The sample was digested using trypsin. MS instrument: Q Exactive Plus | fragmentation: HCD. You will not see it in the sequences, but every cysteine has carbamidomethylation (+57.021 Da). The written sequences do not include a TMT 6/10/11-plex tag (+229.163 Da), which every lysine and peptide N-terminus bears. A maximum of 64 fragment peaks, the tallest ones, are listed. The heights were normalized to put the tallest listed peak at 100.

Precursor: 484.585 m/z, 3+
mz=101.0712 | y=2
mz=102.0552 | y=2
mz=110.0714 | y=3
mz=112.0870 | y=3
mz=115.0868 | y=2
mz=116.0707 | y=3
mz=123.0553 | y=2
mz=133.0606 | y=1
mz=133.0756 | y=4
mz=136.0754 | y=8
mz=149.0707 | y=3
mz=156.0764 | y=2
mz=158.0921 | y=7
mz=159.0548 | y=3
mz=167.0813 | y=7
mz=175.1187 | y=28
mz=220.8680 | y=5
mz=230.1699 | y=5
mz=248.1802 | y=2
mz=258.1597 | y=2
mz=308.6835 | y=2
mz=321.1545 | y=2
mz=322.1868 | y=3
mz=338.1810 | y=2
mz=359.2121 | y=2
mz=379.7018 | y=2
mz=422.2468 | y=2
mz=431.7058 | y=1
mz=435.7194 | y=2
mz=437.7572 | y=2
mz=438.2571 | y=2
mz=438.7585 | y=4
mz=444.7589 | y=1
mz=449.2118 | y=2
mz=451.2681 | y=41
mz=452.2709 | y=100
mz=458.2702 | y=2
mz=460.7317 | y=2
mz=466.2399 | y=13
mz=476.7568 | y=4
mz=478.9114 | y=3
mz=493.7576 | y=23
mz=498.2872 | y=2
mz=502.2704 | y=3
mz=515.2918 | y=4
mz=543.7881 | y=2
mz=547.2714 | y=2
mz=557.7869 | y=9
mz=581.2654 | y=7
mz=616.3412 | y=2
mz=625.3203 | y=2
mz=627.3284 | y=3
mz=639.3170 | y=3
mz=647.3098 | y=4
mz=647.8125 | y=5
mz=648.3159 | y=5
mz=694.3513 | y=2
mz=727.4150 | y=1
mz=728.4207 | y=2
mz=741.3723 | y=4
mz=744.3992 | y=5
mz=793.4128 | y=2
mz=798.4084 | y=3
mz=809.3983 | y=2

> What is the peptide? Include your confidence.
ERENLDQYR - very strong

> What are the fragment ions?
Imm-Q = 101.0712; Imm-E = 102.0552; Imm-R-NH3 = 112.0870; Imm-Y = 136.0754; y1-NH3 = 158.0921; y1 = 175.1187; whole tag = 230.1699; b2^2 = 258.1597; y2-NH3 = 321.1545; y2 = 338.1810; b1 = 359.2121; b4^2 = 379.7018; y3-NH3 = 449.2118; y3 = 466.2399; prec-NH3^3 = 478.9114; b6^2 = 493.7576; b2-NH3 = 498.2872; y8^2 = 547.2714; b7^2 = 557.7869; y4 = 581.2654; b3-NH3 = 627.3284; b8^2 = 639.3170; y5 = 694.3513; b4-NH3 = 741.3723